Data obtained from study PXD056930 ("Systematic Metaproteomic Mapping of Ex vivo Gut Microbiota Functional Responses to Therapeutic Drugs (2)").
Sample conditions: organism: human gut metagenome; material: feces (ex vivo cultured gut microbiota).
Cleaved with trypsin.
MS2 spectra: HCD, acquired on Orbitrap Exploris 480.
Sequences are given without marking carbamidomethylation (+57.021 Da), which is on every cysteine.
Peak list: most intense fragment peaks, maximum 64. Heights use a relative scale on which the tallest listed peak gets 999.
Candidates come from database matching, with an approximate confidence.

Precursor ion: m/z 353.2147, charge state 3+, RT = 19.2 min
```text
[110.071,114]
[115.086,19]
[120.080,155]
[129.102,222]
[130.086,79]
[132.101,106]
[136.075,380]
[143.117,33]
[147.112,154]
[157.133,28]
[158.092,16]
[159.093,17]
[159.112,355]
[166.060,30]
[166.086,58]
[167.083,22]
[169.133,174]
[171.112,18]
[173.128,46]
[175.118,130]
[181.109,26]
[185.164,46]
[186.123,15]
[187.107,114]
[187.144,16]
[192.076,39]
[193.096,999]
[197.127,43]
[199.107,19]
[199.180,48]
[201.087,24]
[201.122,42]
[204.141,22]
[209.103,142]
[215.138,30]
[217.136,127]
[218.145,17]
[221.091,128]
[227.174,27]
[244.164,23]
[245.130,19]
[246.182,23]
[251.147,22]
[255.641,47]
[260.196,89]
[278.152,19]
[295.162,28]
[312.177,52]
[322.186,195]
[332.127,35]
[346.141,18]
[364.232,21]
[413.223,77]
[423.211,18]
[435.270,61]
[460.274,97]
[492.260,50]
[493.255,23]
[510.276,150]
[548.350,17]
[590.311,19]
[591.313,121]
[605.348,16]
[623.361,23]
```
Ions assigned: 175.12 is y1, 312.18 is y2, 413.22 is y3, 510.28 is y4, 255.64 is y4++, 623.36 is y5, 209.10 is b2, 322.19 is b3, 435.27 is b4, 548.35 is b5, 158.09 is y1-NH3, 493.26 is y4-NH3, 605.35 is y5-H2O, 181.11 is a2, 364.23 is int HLI, 110.07 is imm H
Possible sequences:
* AHLILPTHR (firm, 99%)
Modified residues: none | Monoisotopic mass: 1056.6192 Da | Precursor mass error: +2.9 ppm | Intensity explained: 21% | Bonds covered: 7 of 8 | Measured neutral mass: 1056.622 Da | Stretches of unproven order: A1-H2